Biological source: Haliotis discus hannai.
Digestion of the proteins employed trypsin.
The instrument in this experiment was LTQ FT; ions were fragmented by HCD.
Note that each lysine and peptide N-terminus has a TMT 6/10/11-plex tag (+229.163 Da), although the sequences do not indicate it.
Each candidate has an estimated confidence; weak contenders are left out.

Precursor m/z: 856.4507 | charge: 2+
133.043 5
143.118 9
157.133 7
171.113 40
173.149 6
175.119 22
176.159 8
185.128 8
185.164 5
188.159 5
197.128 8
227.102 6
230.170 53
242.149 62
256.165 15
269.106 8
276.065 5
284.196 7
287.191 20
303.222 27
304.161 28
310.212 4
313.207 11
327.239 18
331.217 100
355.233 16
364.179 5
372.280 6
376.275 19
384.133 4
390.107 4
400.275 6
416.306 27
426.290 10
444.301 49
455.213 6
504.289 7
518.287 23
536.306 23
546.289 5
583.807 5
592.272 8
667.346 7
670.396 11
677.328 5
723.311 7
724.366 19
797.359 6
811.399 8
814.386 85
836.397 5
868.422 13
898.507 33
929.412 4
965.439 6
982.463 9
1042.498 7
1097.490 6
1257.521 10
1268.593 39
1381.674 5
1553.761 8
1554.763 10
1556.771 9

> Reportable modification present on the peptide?
No, there is none to report.

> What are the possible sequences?
TIPELDHMLEER
Probability: 99%

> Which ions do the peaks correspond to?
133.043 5 n/a
143.118 9 n/a
157.133 7 n/a
171.113 40 n/a
173.149 6 n/a
175.119 22 y1
176.159 8 n/a
185.128 8 n/a
185.164 5 n/a
188.159 5 n/a
197.128 8 n/a
227.102 6 int(PE)
230.170 53 intact tag
242.149 62 n/a
256.165 15 n/a
269.106 8 int(HM)
276.065 5 n/a
284.196 7 n/a
287.191 20 n/a
303.222 27 a1
304.161 28 y2
310.212 4 n/a
313.207 11 n/a
327.239 18 n/a
331.217 100 b1
355.233 16 n/a
364.179 5 n/a
372.280 6 n/a
376.275 19 n/a
384.133 4 int(DHM)
390.107 4 n/a
400.275 6 n/a
416.306 27 a2
426.290 10 b2-H2O
444.301 49 b2
455.213 6 int(PELD)
504.289 7 n/a
518.287 23 b7++
536.306 23 n/a
546.289 5 y4
583.807 5 b8++
592.272 8 int(PELDH)
667.346 7 n/a
670.396 11 b4
677.328 5 y5
723.311 7 int(PELDHM)
724.366 19 n/a
797.359 6 y6-NH3
811.399 8 n/a
814.386 85 y6
836.397 5 n/a
868.422 13 n/a
898.507 33 b6
929.412 4 y7
965.439 6 n/a
982.463 9 n/a
1042.498 7 y8
1097.490 6 n/a
1257.521 10 n/a
1268.593 39 y10
1381.674 5 y11
1553.761 8 n/a
1554.763 10 n/a
1556.771 9 n/a

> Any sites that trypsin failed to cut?
None present.

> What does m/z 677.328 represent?
For m/z 677.328, the assignment is y5: the last 5 residues (MLEER), charge 1+.

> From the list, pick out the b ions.
b1, b2, b4, b6, b7 and b8.